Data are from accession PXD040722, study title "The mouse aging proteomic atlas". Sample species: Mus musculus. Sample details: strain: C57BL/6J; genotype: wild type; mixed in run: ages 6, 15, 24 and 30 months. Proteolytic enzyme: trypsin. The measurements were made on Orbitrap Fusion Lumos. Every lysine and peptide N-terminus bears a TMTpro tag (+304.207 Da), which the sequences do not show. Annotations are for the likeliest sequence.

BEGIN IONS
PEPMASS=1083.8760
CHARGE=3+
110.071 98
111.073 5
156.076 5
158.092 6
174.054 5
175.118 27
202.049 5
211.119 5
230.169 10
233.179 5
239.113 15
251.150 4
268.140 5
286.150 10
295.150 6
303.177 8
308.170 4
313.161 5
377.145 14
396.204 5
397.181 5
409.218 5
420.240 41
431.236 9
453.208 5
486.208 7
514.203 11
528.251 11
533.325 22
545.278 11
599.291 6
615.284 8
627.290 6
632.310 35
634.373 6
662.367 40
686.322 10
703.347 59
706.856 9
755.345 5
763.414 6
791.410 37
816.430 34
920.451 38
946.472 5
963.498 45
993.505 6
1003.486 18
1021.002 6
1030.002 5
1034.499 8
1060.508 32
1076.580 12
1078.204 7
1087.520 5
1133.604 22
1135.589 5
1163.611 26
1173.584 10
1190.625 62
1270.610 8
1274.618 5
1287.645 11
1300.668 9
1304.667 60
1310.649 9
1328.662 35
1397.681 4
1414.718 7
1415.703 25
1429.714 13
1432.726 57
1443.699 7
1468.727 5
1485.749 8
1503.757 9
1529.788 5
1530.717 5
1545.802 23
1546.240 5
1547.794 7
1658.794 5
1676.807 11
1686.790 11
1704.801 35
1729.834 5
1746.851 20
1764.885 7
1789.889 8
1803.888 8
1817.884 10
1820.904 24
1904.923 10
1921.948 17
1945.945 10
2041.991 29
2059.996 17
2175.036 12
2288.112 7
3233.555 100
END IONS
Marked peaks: y1 = 175.118, y2 = 303.177, y3 = 431.236, y4 = 545.278, y5 = 632.310, y6 = 703.347, y7 = 816.430, y8 = 963.498, y9 = 1076.580, y10 = 1133.604, y11 = 1190.625, y12 = 1304.667, y13 = 1432.726, y14 = 1545.802, y16 = 1820.904, y17 = 1921.948, y18++ = 1030.002, b1 = 420.240, b2 = 533.325, b3 = 662.367, b4 = 791.410, b5 = 920.451, b9 = 1328.662, b10 = 1429.714, b12 = 1704.801, b13 = 1817.884, b14 = 1945.945, b15 = 2059.996, b17++ = 1087.520, y1-NH3 = 158.092, y2-NH3 = 286.150, y4-NH3 = 528.251, y5-NH3 = 615.284, y6-NH3 = 686.322, y8-NH3 = 946.472, y12-NH3 = 1287.645, y13-H2O = 1414.718, y15-NH3 = 1746.851, y16-NH3 = 1803.888, y17-NH3 = 1904.923, y18-H2O++ = 1021.002, b6-H2O = 1003.486, b7-H2O = 1060.508, b8-H2O = 1173.584, b9-H2O = 1310.649, b11-H2O = 1468.727, b12-H2O = 1686.790, b15-H2O = 2041.991, a3 = 634.373, a4 = 763.414, a9 = 1300.668, a12 = 1676.807, a13 = 1789.889, precursor-NH3+++ = 1078.204, int HT-CO = 211.119, int HT = 239.113, int LH = 251.150, int GLH = 308.170, int TGW[+31.9898] = 377.145, int TGLH = 409.218, int HTGW[+31.9898] = 514.203, imm H = 110.071, imm H iso1 = 111.073
Peptide candidates:
  DLEEETGLHTGW[+31.9898]IQNGGLFIASNQQR, probability 0.90
Mods: dioxidation on W12 | Formula: C134[13C]7H218N38[15N]2O48 | Bond coverage: 22 of 25 | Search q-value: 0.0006 | Protein's organism: Mus musculus | Neutral mass: 3248.606 Da | Stretches of unproven order: T6-L8, G11-W12